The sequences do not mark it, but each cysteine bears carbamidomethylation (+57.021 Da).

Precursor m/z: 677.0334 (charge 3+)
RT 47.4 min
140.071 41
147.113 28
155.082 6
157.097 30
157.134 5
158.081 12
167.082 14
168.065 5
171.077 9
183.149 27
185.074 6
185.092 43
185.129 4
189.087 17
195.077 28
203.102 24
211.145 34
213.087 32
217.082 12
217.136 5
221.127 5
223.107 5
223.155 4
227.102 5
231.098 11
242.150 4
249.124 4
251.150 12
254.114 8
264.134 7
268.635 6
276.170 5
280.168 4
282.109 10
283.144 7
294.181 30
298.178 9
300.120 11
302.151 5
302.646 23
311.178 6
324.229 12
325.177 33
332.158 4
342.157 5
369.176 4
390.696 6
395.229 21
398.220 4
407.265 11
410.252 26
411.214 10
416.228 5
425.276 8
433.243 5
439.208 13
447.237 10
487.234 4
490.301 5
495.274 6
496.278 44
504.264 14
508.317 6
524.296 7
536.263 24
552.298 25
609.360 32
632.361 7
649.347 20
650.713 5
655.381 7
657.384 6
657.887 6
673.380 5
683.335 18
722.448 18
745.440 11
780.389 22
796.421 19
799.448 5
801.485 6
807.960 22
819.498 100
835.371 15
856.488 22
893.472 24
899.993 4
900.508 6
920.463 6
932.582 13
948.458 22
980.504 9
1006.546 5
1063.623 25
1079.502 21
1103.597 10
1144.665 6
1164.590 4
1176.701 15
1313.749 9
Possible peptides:
1. ETSPPGFHLMIPLITTFK (prob. 99%)
Modified residues: none; Formula: C96H149N21O25S; Precursor error: +1.5 ppm; Explained intensity: 63%; Bond coverage: 14 of 17; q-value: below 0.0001; Protein: Erlin 1 (EmuJ_000930000, A0A068Y9Z1); Species: Echinococcus multilocularis; Stretches of unproven order: E1-T2, P5-F7
Peak assignments: 147.11 [y1], 155.08 [int PG], 157.10 [int SP-CO], 167.08 [int SP-H2O], 171.08 [int TS-H2O], 183.15 [int IP-CO], 185.09 [int SP], 189.09 [int TS], 203.10 [a2], 211.15 [int IP], 213.09 [b2-H2O], 221.13 [int TF-CO], 223.16 [int HL-CO], 231.10 [b2], 249.12 [int TF], 251.15 [int HL], 276.17 [y2-H2O], 294.18 [y2], 300.12 [b3-H2O], 302.15 [int PGF], 324.23 [int IPL], 342.16 [int GFH], 395.23 [y3], 398.22 [int FHL], 410.25 [y7++], 425.28 [int PLIT], 439.21 [int PGFH], 495.27 [int HLMI], 496.28 [y4], 536.26 [int PPGFH], 609.36 [y5], 649.35 [int PPGFHL], 657.38 [y11++], 657.89 [y11++ isotope], 683.34 [int PGFHLM], 722.45 [y6], 799.45 [y14-NH3++], 801.49 [y7-H2O], 807.96 [y14++], 819.50 [y7], 835.37 [b8-H2O], 856.49 [y15++], 899.99 [y16++], 932.58 [y8], 948.46 [b9-H2O], 1063.62 [y9], 1079.50 [b10-H2O], 1176.70 [y10]

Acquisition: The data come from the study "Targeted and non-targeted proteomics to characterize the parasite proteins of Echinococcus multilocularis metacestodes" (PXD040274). The sample was obtained from Echinococcus multilocularis. Conditions of this sample: material: metacestode vesicle tissue; method: nanoLC C18, Q Exactive, data-dependent label-free. Digested with trypsin. Precursors were fragmented using HCD.